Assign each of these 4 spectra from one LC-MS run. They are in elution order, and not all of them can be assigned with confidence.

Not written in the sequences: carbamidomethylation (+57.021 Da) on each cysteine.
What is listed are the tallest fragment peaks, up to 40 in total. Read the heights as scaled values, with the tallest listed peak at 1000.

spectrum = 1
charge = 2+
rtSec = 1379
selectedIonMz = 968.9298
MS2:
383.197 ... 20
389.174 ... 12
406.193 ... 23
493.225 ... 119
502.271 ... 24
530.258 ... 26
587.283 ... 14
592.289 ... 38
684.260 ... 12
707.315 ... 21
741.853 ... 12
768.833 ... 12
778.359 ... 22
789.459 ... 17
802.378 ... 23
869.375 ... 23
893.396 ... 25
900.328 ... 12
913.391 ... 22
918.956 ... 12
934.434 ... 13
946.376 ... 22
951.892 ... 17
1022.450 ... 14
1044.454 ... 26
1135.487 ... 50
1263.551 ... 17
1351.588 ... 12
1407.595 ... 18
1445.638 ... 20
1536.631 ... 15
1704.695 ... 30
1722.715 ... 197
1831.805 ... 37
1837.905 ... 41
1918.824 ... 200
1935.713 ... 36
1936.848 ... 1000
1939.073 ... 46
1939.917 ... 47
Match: ITWEGSQNQDADVSSDGK
Probability: 99%
Close rivals: none found
Precursor error: +0.2 ppm; Observed mass: 1935.845 Da
Annotated peaks: 406.19 -> y4, 493.23 -> y5, 592.29 -> y6, 707.32 -> y7, 778.36 -> y8, 893.40 -> y9, 1135.49 -> y11, 1263.55 -> y12, 1407.60 -> y14, 1536.63 -> y15, 768.83 -> y15 2+, 1722.72 -> y16, 530.26 -> b4, 587.28 -> b5, 802.38 -> b7, 1044.45 -> b9, 389.17 -> y4-NH3, 1704.70 -> y16-H2O, 1936.85 -> prec

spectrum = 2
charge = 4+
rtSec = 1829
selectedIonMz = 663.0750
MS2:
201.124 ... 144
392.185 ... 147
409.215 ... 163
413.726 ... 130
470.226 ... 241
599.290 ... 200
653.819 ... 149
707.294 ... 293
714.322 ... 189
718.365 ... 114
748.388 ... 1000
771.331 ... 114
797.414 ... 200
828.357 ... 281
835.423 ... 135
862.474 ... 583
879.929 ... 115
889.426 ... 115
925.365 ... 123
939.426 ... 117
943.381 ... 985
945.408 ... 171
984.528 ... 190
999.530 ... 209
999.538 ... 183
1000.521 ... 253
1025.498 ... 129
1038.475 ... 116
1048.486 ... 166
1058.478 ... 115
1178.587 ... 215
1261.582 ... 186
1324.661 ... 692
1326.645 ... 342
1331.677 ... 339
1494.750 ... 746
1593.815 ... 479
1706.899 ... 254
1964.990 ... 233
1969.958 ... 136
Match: ARNEQDGGDLVYFQGHISPGVYAR
Probability: 90%
Close rivals: none found
Precursor error: -0.9 ppm; Observed mass: 2648.271 Da
Annotated peaks: 409.22 -> y3, 862.47 -> y8, 999.54 -> y9, 1331.68 -> y12, 1494.75 -> y13, 1593.82 -> y14, 797.41 -> y14 2+, 1706.90 -> y15, 599.29 -> b5, 714.32 -> b6, 771.33 -> b7, 828.36 -> b8, 943.38 -> b9, 392.19 -> y3-NH3, 925.37 -> b9-H2O, 1038.48 -> b10-H2O, 201.12 -> internal-IS

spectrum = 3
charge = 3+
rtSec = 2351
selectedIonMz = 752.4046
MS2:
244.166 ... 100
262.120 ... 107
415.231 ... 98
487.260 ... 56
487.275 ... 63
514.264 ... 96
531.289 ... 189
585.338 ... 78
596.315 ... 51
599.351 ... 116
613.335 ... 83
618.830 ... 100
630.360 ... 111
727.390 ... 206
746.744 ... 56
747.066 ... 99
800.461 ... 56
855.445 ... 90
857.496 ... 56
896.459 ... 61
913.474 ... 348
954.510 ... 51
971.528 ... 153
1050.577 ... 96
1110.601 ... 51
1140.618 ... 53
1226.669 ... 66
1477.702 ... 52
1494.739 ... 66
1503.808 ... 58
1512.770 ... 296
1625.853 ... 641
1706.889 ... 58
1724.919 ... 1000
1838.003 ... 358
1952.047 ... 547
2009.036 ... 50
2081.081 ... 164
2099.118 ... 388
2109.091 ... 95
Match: GVFNLVLGRGETVGQELAGNPK
Probability: 99%
Close rivals: none found
Precursor error: -6.6 ppm; Observed mass: 2254.192 Da
Annotated peaks: 244.17 -> y2, 415.23 -> y4, 599.35 -> y6, 913.47 -> y9, 1512.77 -> y15, 1625.85 -> y16, 1724.92 -> y17, 1838.00 -> y18, 1952.05 -> y19, 2099.12 -> y20, 531.29 -> b5, 630.36 -> b6, 800.46 -> b8, 2109.09 -> b21, 1494.74 -> y15-H2O, 1706.89 -> y17-H2O, 2081.08 -> y20-H2O, 514.26 -> b5-NH3, 613.34 -> b6-NH3

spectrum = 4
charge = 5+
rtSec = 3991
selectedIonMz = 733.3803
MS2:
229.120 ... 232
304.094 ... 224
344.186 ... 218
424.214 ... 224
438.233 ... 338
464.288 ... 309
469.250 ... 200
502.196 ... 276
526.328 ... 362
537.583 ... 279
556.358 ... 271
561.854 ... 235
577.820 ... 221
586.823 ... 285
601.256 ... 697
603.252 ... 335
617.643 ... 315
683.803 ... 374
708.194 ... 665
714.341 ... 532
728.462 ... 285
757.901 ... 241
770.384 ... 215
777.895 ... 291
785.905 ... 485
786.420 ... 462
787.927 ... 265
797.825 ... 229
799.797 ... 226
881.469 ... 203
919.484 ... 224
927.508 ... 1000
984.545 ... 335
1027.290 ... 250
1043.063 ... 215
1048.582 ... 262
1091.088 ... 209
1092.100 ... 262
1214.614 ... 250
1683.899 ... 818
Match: VRDDDIPGLVMDGVVDLGIIGENVLEEELLNRR
Probability: 60%
Close rivals: something unlisted (40%)
Observed mass: 3661.865 Da
Annotated peaks: 785.91 -> y13 2+, 1683.90 -> y14, 927.51 -> y16 2+, 1091.09 -> y19 2+, 601.26 -> b5, 714.34 -> b6, 304.09 -> internal-MDG

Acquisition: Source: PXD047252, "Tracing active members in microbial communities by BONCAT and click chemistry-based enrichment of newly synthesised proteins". Species listed for the study: Saccharomyces cerevisiae and Escherichia coli str. K-12 substr. W3110. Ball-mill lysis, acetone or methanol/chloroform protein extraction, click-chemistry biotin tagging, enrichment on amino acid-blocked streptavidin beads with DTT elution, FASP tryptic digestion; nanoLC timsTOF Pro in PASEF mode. Recorded for this sample: extract: newly synthesised protein eluate (amino acid-blocked streptavidin beads). Enzymatic digestion was performed using trypsin. The instrument used was Bruker Daltonics timsTOF series.